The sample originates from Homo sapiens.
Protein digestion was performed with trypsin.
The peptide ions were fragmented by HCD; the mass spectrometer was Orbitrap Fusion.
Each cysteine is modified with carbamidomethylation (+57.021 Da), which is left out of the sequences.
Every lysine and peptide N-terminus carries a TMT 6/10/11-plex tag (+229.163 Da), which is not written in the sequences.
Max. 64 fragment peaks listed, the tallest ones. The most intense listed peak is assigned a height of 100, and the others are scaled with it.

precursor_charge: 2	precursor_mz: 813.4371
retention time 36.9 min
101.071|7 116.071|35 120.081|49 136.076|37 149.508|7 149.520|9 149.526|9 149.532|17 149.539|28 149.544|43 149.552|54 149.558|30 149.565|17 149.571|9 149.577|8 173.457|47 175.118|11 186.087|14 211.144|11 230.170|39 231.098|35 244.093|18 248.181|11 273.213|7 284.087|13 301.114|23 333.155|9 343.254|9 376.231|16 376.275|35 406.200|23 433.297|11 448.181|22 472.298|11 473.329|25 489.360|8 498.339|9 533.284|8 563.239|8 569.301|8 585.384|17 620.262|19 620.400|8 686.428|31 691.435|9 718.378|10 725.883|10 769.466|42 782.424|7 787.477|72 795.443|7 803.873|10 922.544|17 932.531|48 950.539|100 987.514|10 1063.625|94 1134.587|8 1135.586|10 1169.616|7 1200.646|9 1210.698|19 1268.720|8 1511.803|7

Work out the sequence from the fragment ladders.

Given a precursor m/z of 813.4371 and a charge of 2+, the neutral mass equals 1624.860 Da.

b ladder from the N-terminus, baseline proton = 1.007:
b1 343.254: +342.247 = L/I with the terminal +229.16
b2 472.298: +129.044 = E
b3 585.384: +113.086 = L/I
b4 686.428: +101.044 = T
b5 787.477: +101.049 = T
b6 950.539: +163.062 = Y
b7 1063.625: +113.086 = L/I
b8 1210.698: +147.073 = F
Going from the last b ion to the whole peptide (MH+ minus water): 397.16 = residues not identified by this step

That gives LELTTYLF{397.16}; these steps do not settle the rest. L = Leu or Ile.

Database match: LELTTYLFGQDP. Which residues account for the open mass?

397.16 = GQDP (calculated 397.160)
Whole peptide: calculated 1624.855 Da, measured 1624.860.

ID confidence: high, 99%
Marked peaks: y1 (116.07); y2 (231.10); b1 (343.25); b2 (472.30); b3 (585.38); b4 (686.43); b5 (787.48); b6 (950.54); b7 (1063.63); b8 (1210.70); b5-H2O (769.47); b6-H2O (932.53); a6 (922.54); internal GQ (186.09); internal QD (244.09); internal GQD (301.11); internal FGQ (333.16); internal FGQD (448.18); imm(Q) (101.07); imm(F) (120.08); imm(Y) (136.08); tag ion (230.17)